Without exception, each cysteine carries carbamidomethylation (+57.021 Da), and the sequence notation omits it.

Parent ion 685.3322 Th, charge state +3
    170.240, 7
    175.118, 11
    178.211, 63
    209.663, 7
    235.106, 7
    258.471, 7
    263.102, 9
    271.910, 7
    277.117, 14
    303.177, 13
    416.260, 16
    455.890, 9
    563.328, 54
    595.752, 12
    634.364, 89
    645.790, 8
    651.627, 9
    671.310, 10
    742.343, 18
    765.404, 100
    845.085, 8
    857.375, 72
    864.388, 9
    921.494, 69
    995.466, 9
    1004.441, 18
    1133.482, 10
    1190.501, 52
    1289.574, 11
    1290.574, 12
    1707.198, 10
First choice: TRSYYADFEGVMAFLQR
Match probability: 99%
Lower-ranked matches: none close
Monoisotopic mass: 2052.9727 Da
Precursor error: +1.0 ppm
Intensity explained: 80%
Bond coverage: 12 of 16
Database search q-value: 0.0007
Protein: UvrABC system protein A (uvrA, A0QYW4)
Location: 373-389
Precursor neutral mass: 2052.975 Da
Fragment ions: 175.118 -> y1, 235.106 -> int. YA, 263.102 -> int. DF, 277.117 -> int. FE, 303.177 -> y2, 416.260 -> y3, 563.328 -> y4, 595.752 -> b10(2+), 634.364 -> y5, 671.310 -> b5, 742.343 -> b6, 765.404 -> y6, 857.375 -> b7, 921.494 -> y8, 1004.441 -> b8, 1133.482 -> b9, 1190.501 -> b10, 1289.574 -> b11, 1290.574 -> b11 iso1

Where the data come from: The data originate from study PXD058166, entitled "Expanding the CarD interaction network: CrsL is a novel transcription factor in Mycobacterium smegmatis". Organism of origin: Mycolicibacterium smegmatis. Recorded for this sample: material: cells; genotype: wild type (untagged); time: exponential phase (6 h); medium: Middlebrook 7H9 with 0.2% glycerol and 0.05% Tween 80; extract: anti-FLAG immunoprecipitation eluate. enzyme=trypsin. Mass spectrometer: Orbitrap Fusion Lumos. Fragmentation method: HCD.